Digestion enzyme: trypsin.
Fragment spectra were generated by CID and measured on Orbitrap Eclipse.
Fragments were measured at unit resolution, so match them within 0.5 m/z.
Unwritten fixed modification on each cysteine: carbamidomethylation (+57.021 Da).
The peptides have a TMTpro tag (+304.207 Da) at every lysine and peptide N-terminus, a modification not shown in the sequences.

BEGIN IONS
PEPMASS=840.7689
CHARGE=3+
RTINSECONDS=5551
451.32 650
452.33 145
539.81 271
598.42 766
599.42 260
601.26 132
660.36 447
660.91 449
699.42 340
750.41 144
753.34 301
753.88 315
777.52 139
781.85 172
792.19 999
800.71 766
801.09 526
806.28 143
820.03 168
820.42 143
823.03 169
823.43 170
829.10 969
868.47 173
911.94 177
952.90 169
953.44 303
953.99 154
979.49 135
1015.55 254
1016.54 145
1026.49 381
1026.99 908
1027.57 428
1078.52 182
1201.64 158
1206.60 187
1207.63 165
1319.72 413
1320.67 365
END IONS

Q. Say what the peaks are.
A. {"451.32": "y(1)", "598.42": "y(2)", "699.42": "y(3)", "1015.55": "y(7)", "1201.64": "y(8)", "601.26": "y(8)^2", "829.10": "y(12)^2", "979.49": "b(6)", "1078.52": "b(7)", "539.81": "b(7)^2", "1206.60": "b(8)", "1319.72": "b(9)", "660.36": "b(9)^2", "753.88": "b(10)^2", "781.85": "b(11)^2", "820.03": "y(12)-H2O^2", "952.90": "b(15)-H2O^2", "1026.49": "b(16)-H2O^2", "452.33": "y(1) M+1", "599.42": "y(2) M+1", "1016.54": "y(7) M+1", "1207.63": "b(8) M+1", "1320.67": "b(9) M+1"}

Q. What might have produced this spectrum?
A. AMLEDDVQIWGDGSTFK
Est. probability: 99%